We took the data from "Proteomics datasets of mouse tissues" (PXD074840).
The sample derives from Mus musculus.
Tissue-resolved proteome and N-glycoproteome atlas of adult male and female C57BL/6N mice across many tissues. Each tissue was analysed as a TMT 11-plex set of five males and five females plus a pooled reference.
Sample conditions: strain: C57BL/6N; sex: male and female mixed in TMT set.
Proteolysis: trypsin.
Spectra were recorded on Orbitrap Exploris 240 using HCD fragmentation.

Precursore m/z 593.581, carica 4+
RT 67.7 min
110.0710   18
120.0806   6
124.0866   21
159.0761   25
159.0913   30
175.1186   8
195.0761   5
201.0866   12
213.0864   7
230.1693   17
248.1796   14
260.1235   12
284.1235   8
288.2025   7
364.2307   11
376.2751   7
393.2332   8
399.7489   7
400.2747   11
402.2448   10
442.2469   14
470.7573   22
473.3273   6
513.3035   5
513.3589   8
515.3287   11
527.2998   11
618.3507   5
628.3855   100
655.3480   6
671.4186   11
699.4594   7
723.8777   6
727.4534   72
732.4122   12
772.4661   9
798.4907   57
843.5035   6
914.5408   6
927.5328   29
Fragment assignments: 175.1186 is y1; 288.2025 is y2; 402.2448 is y4; 515.3287 is y5; 671.4186 is y7; 772.4661 is y8; 843.5035 is y9; 914.5408 is y10; 400.2747 is b2; 513.3589 is b3; 628.3855 is b4; 727.4534 is b5; 798.4907 is b6; 927.5328 is b7; 699.4594 is a5; 159.0761 is TG internal; 201.0866 is AE internal; 260.1235 is TGT internal; 230.1693 is whole tag
Best hit: (tmt)-AVLDVAETGTEAAAATGVIGGIR 99%
Modified residues: a TMT 6/10/11-plex tag on the N-terminus | Formula: C99[13C]4H176N27[15N]O35 | Calculated mass: 2370.2957 Da | Intensity explained: 64% | Organism: Mus musculus | Order taken from the database: A1-V2, T8-A13, G17-V18